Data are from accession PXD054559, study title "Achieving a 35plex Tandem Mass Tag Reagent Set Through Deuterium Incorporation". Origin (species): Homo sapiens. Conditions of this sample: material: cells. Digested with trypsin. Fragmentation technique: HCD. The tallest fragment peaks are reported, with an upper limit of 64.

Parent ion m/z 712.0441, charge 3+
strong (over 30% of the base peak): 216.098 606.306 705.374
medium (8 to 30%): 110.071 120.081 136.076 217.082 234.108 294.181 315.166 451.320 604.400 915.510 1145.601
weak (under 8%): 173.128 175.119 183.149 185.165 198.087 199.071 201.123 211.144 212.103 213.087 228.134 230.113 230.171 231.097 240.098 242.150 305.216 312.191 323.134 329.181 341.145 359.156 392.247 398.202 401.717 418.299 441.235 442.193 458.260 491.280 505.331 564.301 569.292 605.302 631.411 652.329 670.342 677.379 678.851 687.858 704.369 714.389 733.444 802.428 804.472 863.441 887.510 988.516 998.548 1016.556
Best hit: (tmtpro)-GEDVPLTEQTVSQVLQS
How sure: near certain
Modifications: a TMTpro tag on the N-terminus | Elemental formula: C85[13C]7H153N21[15N]2O34 | Backbone bonds with an ion: 8 of 16 | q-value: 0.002 | Species: Homo sapiens | Precursor neutral mass: 2133.110 Da | Residues the ladder does not order: G1-E2, Q9-L15, Q16-S17
Fragment ions:
- 234.108: y2 +QS
- 491.280: b2 +(tmtpro)-GE
- 606.306: b3 +D
- 705.374: b4 +V
- 802.428: b5 +P
- 915.510: b6 +L
- 1016.556: b7 +T
- 1145.601: b8 +E
- 216.098: y2-H2O
- 217.082: y2-NH3
- 329.181: y3-H2O
- 998.548: b7-H2O
- 677.379: a4
- 887.510: a6
- 173.128: internal TV-CO
- 183.149: internal PL-CO
- 201.123: internal TV
- 211.144: internal PL
- 212.103: internal QT-H2O
- 213.087: internal TE-H2O
- 228.134: internal QV
- 230.113: internal QT
- 231.097: internal TE
- 242.150: internal LQ
- 294.181: internal PLT-H2O
- 312.191: internal PLT
- 315.166: internal VSQ
- 341.145: internal TEQ-H2O
- 359.156: internal TEQ
- 441.235: internal PLTE
- 569.292: internal PLTEQ
- 670.342: internal PLTEQT
- 305.216: tag ion